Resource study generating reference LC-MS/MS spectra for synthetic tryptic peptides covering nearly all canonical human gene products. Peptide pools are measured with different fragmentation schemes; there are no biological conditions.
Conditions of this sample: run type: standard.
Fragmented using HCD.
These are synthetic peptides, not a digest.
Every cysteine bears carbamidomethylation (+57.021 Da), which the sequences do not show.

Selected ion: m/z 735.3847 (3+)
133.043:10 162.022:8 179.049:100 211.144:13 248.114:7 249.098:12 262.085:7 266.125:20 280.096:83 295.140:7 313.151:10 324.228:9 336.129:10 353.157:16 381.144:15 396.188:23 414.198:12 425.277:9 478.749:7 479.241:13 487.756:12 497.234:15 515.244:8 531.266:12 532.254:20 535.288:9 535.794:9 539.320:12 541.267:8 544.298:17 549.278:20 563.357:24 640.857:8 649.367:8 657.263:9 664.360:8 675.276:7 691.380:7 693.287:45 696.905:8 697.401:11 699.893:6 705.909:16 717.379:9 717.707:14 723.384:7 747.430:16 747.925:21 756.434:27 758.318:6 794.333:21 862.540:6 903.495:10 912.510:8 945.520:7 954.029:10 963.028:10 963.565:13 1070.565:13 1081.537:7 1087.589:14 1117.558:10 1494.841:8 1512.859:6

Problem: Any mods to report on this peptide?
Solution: No modification to report.

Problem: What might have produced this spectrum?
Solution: QHSPVPEKAIPLITPGSATTC
Confidence: confident, 99%
Not ruled out: none

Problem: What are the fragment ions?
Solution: 179.049 (y1); 280.096 (y2); 381.144 (y3); 693.287 (y7); 794.333 (y8); 1117.558 (y11); 266.125 (b2); 353.157 (b3); 549.278 (b5); 487.756 (b9^2); 1087.589 (b10); 544.298 (b10^2); 649.367 (b12^2); 705.909 (b13^2); 756.434 (b14^2); 912.510 (b18^2); 963.028 (b19^2); 262.085 (y2-H2O); 675.276 (y7-H2O); 248.114 (b2-H2O); 249.098 (b2-NH3); 336.129 (b3-NH3); 531.266 (b5-H2O); 532.254 (b5-NH3); 478.749 (b9-H2O^2); 479.241 (b9-NH3^2); 1070.565 (b10-NH3); 535.288 (b10-H2O^2); 640.857 (b12-NH3^2); 696.905 (b13-H2O^2); 697.401 (b13-NH3^2); 1494.841 (b14-NH3); 747.430 (b14-H2O^2); 747.925 (b14-NH3^2); 903.495 (b18-H2O^2); 954.029 (b19-H2O^2); 211.144 (int. IP); 313.151 (int. PGSA); 324.228 (int. IPL); 414.198 (int. PGSAT); 425.277 (int. PLIT); 515.244 (int. PGSATT); 539.320 (int. PEKAI); 133.043 (imm. C(cam)); 535.794 (b10-H2O^2 iso1)

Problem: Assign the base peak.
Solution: The peak at m/z 179.049 comes from y1, that is, the last residue (C), charge 1+.

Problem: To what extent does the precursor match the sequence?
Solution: Expected m/z 735.3842; deviation +0.7 ppm.